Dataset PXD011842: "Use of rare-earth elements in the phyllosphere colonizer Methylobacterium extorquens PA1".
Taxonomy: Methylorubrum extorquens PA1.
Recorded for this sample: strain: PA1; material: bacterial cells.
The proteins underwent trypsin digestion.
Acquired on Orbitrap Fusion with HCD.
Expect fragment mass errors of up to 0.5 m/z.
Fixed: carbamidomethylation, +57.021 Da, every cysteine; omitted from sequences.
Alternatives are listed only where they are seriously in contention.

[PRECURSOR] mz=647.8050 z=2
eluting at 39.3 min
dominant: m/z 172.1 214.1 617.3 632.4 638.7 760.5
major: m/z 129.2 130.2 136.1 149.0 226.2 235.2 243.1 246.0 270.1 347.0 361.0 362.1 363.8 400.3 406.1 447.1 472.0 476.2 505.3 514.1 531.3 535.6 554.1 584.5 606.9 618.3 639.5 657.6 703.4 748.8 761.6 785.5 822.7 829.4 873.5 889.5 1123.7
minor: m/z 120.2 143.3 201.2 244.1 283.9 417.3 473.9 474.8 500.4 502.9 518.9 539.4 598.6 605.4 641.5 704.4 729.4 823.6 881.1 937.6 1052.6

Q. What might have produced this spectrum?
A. [+43.0058]-QAYEQGVETAR
Confidence: highly likely

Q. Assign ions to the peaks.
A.
mz,ion
136.1,Imm-Y
172.1,b1
226.2,b2-NH3
243.1,b2
246.0,y2
347.0,y3
406.1,b3
476.2,y4
632.4,y6
638.7,prec-H2O²⁺
703.4,b6-NH3
760.5,y7
761.6,y7+i
889.5,y8
1052.6,y9
1123.7,y10